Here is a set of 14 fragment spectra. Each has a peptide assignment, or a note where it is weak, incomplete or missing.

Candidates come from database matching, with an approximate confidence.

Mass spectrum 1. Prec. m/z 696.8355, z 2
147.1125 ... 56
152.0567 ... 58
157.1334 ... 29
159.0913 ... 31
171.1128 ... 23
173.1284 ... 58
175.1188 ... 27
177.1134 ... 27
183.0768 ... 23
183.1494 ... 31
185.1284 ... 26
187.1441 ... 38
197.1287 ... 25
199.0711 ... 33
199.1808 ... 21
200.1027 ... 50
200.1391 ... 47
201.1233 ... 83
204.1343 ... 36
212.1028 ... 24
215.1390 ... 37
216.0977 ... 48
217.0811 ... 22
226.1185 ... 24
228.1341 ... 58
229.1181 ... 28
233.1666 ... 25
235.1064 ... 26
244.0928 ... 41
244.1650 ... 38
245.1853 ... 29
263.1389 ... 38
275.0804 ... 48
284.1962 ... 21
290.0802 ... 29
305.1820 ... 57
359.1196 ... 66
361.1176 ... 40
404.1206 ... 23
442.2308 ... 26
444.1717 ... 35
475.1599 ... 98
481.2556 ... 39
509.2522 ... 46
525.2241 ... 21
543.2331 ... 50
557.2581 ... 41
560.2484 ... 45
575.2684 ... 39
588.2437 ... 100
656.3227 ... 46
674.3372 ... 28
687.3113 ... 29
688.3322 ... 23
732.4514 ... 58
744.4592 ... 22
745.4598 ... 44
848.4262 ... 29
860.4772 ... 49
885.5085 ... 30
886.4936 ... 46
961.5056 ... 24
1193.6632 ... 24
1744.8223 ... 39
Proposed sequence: GGC(cam)EAIVDTGTSLL
Chance of being right: 85%
Explained peaks: y2 (245.1853), b3 (275.0804), b4 (404.1206), b5 (475.1599), a6 (560.2484), b6 (588.2437), b7 (687.3113)

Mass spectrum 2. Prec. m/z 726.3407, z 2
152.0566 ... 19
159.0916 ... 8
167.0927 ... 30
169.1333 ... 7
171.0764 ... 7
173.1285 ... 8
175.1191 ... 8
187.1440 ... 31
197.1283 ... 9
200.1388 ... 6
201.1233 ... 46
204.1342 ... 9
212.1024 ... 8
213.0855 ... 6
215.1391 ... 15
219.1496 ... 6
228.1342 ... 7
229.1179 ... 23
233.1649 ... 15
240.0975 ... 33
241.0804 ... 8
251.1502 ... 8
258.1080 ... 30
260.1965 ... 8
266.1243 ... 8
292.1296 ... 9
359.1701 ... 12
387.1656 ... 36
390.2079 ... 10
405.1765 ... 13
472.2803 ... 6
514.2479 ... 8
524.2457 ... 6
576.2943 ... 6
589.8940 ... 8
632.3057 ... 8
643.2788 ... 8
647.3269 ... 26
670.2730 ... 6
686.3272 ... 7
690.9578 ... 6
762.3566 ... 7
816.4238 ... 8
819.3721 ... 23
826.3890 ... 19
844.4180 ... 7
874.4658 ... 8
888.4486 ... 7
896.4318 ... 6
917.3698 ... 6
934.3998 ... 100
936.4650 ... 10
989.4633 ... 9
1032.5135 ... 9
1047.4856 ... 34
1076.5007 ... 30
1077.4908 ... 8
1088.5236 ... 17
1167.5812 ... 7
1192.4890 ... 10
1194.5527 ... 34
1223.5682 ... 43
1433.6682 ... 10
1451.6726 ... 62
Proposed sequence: DLFSDGH(cam)SEFLK
Chance of being right: 20%
Also possible: DLFSDGHSE(cam)FLK (confidence 5%); DLFSD(cam)GHSEFLK (confidence 5%)
Explained peaks (top candidate): a2 (201.1233), b2 (229.1179), y2 (260.1965), y8 (989.4633), y9 (1076.5007), b10 (1192.4890), y10 (1223.5682), prec (1451.6726)

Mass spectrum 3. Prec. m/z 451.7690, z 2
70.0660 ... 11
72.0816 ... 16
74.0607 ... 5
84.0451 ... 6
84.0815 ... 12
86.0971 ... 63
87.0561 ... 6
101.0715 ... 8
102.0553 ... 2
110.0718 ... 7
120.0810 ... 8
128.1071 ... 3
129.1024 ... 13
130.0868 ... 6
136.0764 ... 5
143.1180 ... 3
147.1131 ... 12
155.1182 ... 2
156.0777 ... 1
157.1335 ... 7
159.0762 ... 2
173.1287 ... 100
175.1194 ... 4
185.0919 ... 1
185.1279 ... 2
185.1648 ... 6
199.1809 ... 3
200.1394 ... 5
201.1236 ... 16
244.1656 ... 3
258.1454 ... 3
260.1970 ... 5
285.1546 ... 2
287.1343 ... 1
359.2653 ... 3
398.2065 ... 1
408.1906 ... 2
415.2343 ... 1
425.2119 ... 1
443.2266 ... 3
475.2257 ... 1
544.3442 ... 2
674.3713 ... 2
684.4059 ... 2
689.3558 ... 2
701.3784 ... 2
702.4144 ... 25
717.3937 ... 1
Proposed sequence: SLGTGQVIK
Chance of being right: 99%
Explained peaks: immonium V (72.0816), immonium T (74.0607), immonium Q-NH3 (84.0451), immonium K-NH3 (84.0815), immonium L/I (86.0971), immonium Q (101.0715), y1-H2O (129.1024), y1-NH3 (130.0868), y1 (147.1131), internal-GT (159.0762), a2 (173.1287), b2 (201.1236), y4^2 (244.1656), b3 (258.1454), y2 (260.1970), internal-GQV (285.1546), internal-TGQ (287.1343), y3 (359.2653), b5-H2O (398.2065), y5 (544.3442), y7-H2O (684.4059), y7 (702.4144)

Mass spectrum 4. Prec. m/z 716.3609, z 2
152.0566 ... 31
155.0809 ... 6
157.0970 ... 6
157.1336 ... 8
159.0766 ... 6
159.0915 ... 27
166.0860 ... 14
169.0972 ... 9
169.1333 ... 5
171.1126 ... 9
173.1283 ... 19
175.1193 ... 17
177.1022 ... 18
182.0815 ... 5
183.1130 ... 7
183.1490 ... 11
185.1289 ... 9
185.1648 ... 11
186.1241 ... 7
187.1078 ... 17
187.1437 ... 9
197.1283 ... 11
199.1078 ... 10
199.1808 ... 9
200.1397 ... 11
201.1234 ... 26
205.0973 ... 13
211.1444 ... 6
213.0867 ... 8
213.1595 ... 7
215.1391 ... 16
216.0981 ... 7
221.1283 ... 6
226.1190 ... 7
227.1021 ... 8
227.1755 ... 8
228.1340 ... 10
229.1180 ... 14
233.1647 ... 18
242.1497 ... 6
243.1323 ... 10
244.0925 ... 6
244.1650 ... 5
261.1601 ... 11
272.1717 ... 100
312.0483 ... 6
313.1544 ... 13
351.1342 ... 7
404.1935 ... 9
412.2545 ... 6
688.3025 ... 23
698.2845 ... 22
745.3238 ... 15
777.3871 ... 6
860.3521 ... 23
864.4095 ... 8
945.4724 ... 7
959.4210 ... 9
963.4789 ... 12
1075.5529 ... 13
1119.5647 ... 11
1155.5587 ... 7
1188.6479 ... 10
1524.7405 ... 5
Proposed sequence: FISDKDASVVGFF
Chance of being right: 90%
Explained peaks: y1 (166.0860), a2 (233.1647), b2 (261.1601), y2 (313.1544), b8 (864.4095), b9-H2O (945.4724), b9 (963.4789), b11 (1119.5647)

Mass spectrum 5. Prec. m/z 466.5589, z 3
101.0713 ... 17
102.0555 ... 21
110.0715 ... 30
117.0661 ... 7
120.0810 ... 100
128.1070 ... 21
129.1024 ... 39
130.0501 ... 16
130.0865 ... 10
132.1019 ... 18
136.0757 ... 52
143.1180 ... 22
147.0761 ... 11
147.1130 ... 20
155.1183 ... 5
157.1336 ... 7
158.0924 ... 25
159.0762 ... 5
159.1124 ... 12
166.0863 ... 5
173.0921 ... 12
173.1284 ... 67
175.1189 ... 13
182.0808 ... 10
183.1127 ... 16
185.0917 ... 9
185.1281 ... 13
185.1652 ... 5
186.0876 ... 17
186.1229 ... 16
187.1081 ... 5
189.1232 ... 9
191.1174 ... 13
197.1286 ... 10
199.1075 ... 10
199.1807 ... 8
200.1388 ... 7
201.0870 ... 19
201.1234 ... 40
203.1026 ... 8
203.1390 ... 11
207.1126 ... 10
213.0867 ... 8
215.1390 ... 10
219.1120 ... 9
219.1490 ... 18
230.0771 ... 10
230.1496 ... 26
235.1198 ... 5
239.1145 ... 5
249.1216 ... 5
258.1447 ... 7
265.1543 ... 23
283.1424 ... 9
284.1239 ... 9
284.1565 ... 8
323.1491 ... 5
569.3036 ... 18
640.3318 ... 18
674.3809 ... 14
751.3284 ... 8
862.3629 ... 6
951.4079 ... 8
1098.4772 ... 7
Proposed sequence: VTVFAEGC(cam)HGHLA
Chance of being right: 80%
Explained peaks: immonium E (102.0555), immonium H (110.0715), immonium F (120.0810), a2 (173.1284), b2-H2O (183.1127), y2-H2O (185.1281), b2 (201.1234), y2 (203.1390), y7 (751.3284), y8-H2O (862.3629), y9 (951.4079), y10 (1098.4772)

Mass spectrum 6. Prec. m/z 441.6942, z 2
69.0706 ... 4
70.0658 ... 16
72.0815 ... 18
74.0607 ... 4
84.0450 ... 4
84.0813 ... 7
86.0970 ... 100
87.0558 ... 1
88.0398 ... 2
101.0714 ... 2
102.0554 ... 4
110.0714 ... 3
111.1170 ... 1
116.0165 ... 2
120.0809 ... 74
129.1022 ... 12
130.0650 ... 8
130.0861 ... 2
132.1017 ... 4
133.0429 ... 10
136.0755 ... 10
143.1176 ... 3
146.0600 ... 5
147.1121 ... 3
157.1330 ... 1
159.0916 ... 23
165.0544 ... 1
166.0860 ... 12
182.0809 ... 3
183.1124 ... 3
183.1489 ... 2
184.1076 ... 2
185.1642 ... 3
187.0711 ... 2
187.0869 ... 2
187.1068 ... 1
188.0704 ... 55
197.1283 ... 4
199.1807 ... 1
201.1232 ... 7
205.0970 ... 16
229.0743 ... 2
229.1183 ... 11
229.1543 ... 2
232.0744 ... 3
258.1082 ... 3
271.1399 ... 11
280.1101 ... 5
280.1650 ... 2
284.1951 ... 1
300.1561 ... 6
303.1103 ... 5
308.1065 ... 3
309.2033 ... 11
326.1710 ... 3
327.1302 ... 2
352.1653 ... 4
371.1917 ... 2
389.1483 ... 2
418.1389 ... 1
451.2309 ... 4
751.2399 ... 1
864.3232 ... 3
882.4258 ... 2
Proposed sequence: LDAAC(cam)FW
Chance of being right: 55%
Explained peaks: immonium L/I (86.0970), immonium D (88.0398), immonium F (120.0809), immonium C(cam) (133.0429), immonium W (159.0916), internal-DA (187.0711), y1-H2O (187.0869), a2 (201.1232), y1 (205.0970), b2 (229.1183), internal-AC(cam) (232.0744), internal-DAA (258.1082), internal-C(cam)F-CO (280.1101), b3 (300.1561), internal-AAC(cam) (303.1103), internal-C(cam)F (308.1065), y2 (352.1653), b4 (371.1917), internal-DAAC(cam) (418.1389)

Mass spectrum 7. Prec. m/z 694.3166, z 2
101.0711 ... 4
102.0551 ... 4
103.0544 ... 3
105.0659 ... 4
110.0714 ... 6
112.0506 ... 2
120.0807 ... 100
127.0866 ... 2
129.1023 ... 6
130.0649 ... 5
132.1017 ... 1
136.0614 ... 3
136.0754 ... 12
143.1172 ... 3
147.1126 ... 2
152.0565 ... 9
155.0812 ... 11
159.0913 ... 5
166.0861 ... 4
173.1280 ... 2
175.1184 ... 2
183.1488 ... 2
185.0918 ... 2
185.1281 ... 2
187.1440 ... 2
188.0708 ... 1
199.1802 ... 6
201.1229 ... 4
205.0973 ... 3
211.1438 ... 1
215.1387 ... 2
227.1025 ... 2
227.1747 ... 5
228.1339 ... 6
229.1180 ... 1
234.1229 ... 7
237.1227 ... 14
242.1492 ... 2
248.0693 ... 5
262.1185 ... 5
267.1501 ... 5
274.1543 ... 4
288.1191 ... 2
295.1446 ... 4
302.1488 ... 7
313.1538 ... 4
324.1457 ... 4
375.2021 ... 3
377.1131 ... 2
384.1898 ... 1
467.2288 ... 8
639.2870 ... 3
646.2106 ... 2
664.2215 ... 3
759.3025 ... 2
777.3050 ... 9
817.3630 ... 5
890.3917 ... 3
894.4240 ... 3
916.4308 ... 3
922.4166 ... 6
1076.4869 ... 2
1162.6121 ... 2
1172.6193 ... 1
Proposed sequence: SC(cam)ETDALINFFA
Chance of being right: 80%
Explained peaks: immonium E (102.0551), immonium F (120.0807), internal-AL (185.1281), internal-LI-CO (199.1802), internal-LI (227.1747), internal-IN (228.1339), internal-NF-CO (234.1229), y2 (237.1227), b2 (248.0693), internal-NF (262.1185), internal-FF-CO (267.1501), internal-TDA (288.1191), internal-FF (295.1446), internal-INF (375.2021), b3 (377.1131), y3 (384.1898), b6-H2O (646.2106), b6 (664.2215), b7-H2O (759.3025), b7 (777.3050), b8 (890.3917)

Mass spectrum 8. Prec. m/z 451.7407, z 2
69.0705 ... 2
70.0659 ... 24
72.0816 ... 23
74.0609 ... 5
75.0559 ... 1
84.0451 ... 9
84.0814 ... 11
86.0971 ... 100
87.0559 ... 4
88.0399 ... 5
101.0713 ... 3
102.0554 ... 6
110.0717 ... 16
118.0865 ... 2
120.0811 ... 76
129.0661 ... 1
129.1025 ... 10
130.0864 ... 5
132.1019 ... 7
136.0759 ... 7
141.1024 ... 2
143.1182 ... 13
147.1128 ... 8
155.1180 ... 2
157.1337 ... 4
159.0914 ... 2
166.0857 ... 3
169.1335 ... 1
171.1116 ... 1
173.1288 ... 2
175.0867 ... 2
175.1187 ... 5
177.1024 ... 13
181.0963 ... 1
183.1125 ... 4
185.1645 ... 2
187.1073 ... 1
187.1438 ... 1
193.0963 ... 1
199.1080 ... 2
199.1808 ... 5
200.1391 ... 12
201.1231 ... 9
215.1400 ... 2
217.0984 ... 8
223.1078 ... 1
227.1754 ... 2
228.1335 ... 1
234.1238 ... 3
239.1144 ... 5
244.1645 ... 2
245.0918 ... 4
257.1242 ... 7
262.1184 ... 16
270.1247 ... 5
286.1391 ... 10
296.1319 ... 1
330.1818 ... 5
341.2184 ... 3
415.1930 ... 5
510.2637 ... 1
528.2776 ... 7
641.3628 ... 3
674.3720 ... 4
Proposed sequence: FNILGTHT
Chance of being right: 70%
Explained peaks: immonium T (74.0609), immonium L/I (86.0971), immonium N (87.0559), y1-H2O (102.0554), immonium H (110.0717), immonium F (120.0811), internal-LG-CO (143.1182), internal-LG (171.1116), internal-IL-CO (199.1808), internal-NI-CO (200.1391), internal-IL (227.1754), internal-NI (228.1335), a2 (234.1238), y2-H2O (239.1144), b2-NH3 (245.0918), y2 (257.1242), b2 (262.1184), internal-NIL (341.2184), y4 (415.1930), y5-H2O (510.2637), y5 (528.2776), y6 (641.3628)

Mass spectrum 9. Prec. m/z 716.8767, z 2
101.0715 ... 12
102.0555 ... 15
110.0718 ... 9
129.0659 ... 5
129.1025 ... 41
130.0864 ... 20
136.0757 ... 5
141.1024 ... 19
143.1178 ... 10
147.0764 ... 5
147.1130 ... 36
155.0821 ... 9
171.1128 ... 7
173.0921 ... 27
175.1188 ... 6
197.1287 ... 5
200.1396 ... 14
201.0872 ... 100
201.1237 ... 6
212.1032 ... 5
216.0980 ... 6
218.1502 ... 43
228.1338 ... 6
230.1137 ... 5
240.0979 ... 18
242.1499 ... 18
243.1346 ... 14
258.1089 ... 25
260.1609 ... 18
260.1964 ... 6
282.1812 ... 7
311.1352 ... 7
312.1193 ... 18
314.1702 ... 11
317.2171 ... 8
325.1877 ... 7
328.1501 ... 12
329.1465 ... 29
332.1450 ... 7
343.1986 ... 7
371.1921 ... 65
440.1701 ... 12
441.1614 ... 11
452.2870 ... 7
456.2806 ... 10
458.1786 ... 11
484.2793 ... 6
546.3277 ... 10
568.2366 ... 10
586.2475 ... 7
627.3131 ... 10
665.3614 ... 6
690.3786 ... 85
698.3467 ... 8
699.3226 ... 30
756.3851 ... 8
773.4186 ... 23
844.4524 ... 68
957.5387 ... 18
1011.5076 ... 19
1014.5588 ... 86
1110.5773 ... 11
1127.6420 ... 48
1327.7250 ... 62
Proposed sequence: AEIGIAM(cam)GSGTAVAK
Chance of being right: 75%
Explained peaks: immonium E (102.0555), y1-H2O (129.1025), y1-NH3 (130.0864), y1 (147.1130), a2 (173.0921), y2-H2O (200.1396), b2 (201.0872), y2-NH3 (201.1237), internal-GTA-H2O (212.1032), y2 (218.1502), internal-GTA (230.1137), internal-GIA (242.1499), b3 (314.1702), y3 (317.2171), a4 (343.1986), b4 (371.1921), a5 (456.2806), b5 (484.2793), y6 (546.3277), y8 (690.3786)

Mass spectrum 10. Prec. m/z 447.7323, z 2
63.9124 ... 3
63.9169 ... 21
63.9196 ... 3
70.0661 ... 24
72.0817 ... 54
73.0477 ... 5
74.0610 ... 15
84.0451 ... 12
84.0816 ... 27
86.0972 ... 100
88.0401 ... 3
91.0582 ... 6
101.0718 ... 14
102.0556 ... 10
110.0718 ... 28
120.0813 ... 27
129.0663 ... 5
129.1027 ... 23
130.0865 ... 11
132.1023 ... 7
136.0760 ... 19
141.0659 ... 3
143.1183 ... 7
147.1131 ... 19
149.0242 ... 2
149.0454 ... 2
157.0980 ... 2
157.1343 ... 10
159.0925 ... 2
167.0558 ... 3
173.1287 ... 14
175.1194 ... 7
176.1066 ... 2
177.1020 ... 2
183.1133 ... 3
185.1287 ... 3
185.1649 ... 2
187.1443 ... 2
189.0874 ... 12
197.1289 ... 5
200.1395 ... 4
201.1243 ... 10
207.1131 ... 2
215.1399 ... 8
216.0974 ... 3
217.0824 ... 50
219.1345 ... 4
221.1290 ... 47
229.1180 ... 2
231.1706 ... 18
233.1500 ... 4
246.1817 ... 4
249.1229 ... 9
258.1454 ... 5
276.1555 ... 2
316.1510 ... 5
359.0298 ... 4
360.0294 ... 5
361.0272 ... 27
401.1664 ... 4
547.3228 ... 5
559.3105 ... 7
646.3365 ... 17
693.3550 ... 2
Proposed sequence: TFSPSEVK
Chance of being right: 50%
Explained peaks: immonium P (70.0661), immonium V (72.0817), a1 (74.0610), immonium E-H2O (84.0451), immonium K-NH3 (84.0816), immonium E (102.0556), immonium F (120.0813), y1-H2O (129.1027), y1-NH3 (130.0865), y1 (147.1131), a2 (221.1290), y2 (246.1817), b2 (249.1229), internal-SEV (316.1510), internal-SPSE (401.1664), y5 (559.3105), y6 (646.3365)

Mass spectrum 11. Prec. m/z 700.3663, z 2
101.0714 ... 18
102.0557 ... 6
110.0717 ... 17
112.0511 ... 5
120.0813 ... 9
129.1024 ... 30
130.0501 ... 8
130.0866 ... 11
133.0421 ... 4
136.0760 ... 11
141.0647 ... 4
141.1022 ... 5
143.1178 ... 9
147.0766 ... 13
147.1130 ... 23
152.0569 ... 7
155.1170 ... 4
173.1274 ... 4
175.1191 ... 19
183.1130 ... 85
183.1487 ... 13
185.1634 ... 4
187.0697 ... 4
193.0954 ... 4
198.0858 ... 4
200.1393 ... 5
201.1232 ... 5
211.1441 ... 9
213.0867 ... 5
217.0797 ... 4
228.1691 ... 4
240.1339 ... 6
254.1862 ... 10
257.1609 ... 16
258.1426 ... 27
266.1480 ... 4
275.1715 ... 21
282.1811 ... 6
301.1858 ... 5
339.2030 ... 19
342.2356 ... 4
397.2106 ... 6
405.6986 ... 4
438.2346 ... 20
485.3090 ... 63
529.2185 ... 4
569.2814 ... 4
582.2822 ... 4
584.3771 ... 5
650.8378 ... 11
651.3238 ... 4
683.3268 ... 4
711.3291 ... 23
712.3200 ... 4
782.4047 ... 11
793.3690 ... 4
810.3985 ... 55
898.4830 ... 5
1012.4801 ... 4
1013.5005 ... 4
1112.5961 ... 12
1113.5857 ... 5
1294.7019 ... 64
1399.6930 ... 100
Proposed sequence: (cam)-VMVDANEVPIQK
Chance of being right: 55%
Also possible: VM(cam)VDANEVPIQK (confidence 15%)
Explained peaks (top candidate): immonium Q (101.0714), immonium E (102.0557), a1 (129.1024), y1-NH3 (130.0866), y1 (147.1130), y2-H2O (257.1609), y2-NH3 (258.1426), y2 (275.1715), internal-PIQ (339.2030), y4 (485.3090), y5 (584.3771), b9 (1012.4801), y10 (1112.5961)

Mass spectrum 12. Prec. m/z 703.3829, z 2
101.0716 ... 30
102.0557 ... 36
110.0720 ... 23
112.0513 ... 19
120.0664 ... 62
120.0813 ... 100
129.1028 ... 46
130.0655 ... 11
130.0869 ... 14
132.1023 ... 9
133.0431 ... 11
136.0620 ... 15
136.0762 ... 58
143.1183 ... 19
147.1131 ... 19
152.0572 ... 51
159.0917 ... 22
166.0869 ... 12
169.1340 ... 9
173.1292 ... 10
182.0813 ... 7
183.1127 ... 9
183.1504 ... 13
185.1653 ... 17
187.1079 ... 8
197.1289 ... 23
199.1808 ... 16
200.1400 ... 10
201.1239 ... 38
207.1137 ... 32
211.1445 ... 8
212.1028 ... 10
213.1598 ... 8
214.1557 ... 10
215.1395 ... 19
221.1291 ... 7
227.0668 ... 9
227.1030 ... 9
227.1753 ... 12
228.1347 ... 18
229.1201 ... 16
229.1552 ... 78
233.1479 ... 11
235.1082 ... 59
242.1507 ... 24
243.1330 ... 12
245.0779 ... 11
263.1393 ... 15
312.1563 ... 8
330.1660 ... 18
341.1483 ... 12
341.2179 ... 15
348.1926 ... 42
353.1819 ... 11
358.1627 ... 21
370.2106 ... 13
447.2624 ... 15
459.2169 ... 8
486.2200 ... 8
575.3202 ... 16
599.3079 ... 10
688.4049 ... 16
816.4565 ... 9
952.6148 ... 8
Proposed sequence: AYIVQLQIEDLT
Chance of being right: 99%
Explained peaks: immonium Q (101.0716), y1-H2O (102.0557), y1 (120.0664), immonium Y (136.0762), a2 (207.1137), y2-H2O (215.1395), y2 (233.1479), b2 (235.1082), y3-H2O (330.1660), internal-IVQ (341.2179), b3 (348.1926), internal-IED (358.1627), internal-QLQ (370.2106), b4 (447.2624), internal-QIED (486.2200), b5 (575.3202), b6 (688.4049), b7 (816.4565)

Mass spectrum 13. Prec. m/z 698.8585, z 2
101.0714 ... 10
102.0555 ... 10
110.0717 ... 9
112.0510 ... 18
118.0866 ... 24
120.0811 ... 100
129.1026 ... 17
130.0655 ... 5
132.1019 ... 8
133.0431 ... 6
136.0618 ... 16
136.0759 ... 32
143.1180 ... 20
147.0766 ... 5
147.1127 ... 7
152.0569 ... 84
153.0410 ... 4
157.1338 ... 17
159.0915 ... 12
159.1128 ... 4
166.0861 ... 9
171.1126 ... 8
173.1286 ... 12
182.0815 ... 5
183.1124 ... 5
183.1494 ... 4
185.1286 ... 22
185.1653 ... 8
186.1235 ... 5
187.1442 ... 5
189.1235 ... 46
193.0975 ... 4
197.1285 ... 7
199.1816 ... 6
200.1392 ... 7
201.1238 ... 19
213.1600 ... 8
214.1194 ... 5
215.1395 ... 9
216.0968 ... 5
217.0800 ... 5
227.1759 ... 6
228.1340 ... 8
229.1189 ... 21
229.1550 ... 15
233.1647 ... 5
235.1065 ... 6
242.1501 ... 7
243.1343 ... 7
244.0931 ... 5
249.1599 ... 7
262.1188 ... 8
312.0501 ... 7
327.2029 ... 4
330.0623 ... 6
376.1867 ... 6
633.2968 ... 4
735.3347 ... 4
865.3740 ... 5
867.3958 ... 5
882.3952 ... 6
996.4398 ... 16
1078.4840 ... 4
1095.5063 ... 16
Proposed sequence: LDFSTGNFNVLAV
Chance of being right: 99%
Explained peaks: y1 (118.0866), immonium F (120.0811), y2-H2O (171.1126), y2 (189.1235), a2 (201.1238), b2 (229.1189), internal-NVL (327.2029), b3 (376.1867), b7 (735.3347), b8-NH3 (865.3740), b8 (882.3952), b9 (996.4398), b10-NH3 (1078.4840), b10 (1095.5063)

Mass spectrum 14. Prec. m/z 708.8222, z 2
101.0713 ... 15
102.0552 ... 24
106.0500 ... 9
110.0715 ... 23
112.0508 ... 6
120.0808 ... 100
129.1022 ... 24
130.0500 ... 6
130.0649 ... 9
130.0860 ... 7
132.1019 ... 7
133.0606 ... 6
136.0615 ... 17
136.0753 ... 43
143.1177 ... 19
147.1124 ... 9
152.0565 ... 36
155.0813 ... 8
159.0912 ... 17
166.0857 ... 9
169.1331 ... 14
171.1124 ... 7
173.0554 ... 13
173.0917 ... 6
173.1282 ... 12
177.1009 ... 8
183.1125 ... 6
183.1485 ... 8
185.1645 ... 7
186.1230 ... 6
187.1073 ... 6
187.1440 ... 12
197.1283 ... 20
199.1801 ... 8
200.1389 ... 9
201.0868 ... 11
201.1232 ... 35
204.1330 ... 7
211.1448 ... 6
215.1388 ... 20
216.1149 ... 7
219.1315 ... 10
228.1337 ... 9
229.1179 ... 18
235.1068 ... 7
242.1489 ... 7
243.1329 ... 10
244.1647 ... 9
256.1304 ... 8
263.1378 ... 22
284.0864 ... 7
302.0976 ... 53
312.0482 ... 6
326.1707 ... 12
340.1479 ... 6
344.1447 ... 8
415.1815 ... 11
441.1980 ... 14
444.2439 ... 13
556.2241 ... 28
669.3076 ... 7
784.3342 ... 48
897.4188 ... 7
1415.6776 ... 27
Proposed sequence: DGELPVEDDIDLS
Chance of being right: 75%
Explained peaks: immonium E (102.0552), y1 (106.0500), b2 (173.0554), y2-H2O (201.1232), y2 (219.1315), b3-H2O (284.0864), b3 (302.0976), b4 (415.1815)

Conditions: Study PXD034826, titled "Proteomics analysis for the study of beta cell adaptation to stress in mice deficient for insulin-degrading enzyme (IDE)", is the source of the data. Sample: Mus musculus. Digestion of the proteins employed trypsin. Tandem mass spectra were obtained on timsTOF. Fragment m/z values are singly charged equivalents where a charge could be assigned, and as recorded otherwise.